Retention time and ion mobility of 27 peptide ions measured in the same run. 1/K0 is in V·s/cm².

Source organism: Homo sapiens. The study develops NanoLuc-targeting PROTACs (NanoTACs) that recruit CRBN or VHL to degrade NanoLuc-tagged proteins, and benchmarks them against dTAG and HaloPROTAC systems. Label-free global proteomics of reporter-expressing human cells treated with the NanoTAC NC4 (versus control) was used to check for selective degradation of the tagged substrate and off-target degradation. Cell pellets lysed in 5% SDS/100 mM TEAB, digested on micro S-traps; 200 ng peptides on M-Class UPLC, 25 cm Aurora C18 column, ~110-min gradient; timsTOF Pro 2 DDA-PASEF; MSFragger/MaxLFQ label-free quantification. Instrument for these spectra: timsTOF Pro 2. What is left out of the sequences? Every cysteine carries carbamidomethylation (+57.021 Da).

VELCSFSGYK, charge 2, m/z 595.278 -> 1/K0 0.886, RT 64.1 min
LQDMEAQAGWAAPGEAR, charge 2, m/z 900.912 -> 1/K0 1.072, RT 69.1 min
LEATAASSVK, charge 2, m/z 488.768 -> 1/K0 0.820, RT 32.9 min
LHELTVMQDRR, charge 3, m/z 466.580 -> 1/K0 0.762, RT 40.4 min
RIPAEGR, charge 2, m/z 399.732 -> 1/K0 0.765, RT 11.3 min
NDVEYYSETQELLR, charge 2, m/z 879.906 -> 1/K0 1.072, RT 83.4 min
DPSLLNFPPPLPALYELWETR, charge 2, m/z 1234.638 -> 1/K0 1.289, RT 118.7 min
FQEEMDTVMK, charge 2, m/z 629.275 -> 1/K0 0.916, RT 59.7 min
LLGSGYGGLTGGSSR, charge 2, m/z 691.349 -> 1/K0 0.958, RT 60.9 min
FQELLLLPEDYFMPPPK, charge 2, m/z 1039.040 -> 1/K0 1.159, RT 112.0 min
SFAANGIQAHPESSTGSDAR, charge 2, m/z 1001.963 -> 1/K0 1.141, RT 44.0 min
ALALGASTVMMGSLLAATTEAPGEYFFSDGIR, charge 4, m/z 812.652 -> 1/K0 1.032, RT 118.5 min
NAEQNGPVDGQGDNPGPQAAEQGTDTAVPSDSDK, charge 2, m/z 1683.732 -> 1/K0 1.475, RT 58.2 min
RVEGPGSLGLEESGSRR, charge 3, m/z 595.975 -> 1/K0 0.870, RT 42.5 min
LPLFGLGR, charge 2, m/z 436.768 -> 1/K0 0.798, RT 84.9 min
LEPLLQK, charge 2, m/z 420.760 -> 1/K0 0.758, RT 53.0 min
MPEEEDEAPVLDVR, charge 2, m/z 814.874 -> 1/K0 1.031, RT 72.2 min
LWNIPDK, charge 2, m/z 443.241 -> 1/K0 0.777, RT 63.7 min
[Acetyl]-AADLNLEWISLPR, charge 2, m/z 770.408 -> 1/K0 1.066, RT 112.2 min
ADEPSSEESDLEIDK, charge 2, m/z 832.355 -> 1/K0 1.004, RT 56.0 min
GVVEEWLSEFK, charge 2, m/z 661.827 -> 1/K0 0.930, RT 105.6 min
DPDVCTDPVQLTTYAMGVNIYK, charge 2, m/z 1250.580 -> 1/K0 1.309, RT 104.8 min
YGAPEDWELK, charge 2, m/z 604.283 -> 1/K0 0.882, RT 69.6 min
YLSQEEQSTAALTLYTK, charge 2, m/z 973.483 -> 1/K0 1.129, RT 79.0 min
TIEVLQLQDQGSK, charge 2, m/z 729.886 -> 1/K0 0.973, RT 69.2 min
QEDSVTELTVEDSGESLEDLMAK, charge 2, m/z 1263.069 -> 1/K0 1.303, RT 101.4 min
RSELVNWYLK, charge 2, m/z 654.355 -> 1/K0 0.953, RT 70.2 min